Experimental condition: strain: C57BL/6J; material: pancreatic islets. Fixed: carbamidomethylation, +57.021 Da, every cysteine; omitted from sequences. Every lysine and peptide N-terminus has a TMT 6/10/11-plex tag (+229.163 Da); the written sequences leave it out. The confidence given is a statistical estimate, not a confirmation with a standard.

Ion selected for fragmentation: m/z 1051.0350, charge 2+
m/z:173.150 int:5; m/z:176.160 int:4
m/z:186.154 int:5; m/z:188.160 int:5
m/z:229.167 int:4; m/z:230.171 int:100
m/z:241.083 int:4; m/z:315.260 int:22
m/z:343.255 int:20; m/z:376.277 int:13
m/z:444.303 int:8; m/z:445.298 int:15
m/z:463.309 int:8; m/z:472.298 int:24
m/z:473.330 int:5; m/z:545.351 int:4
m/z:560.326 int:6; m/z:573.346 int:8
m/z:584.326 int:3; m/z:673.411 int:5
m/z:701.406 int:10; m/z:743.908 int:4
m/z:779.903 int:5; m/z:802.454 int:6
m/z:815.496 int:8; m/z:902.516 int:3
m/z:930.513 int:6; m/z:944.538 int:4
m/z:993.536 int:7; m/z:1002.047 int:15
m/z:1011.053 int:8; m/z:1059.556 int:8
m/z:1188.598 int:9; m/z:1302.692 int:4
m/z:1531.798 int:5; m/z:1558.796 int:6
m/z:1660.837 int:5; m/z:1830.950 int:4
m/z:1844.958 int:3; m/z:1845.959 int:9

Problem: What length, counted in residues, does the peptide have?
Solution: Length: 13 residues.

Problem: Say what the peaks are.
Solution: [(376.277, "y1"), (343.255, "b1"), (472.298, "b2"), (573.346, "b3"), (701.406, "b4"), (802.454, "b5"), (930.513, "b6"), (1059.556, "b7"), (1188.598, "b8"), (1558.796, "b11"), (779.903, "b11²⁺"), (445.298, "y2-H3PO4"), (560.326, "y3-H3PO4"), (815.496, "y5-H3PO4"), (944.538, "y6-H3PO4"), (1302.692, "y9-H3PO4"), (1531.798, "y11-H3PO4"), (1660.837, "y12-H3PO4"), (315.260, "a1"), (444.303, "a2"), (545.351, "a3"), (673.411, "a4"), (902.516, "a6"), (1002.047, "p-H3PO4²⁺"), (230.171, "intact tag")]

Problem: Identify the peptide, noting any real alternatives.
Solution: {"IETQTQEEVRDS[Phospho]K": "almost certain"}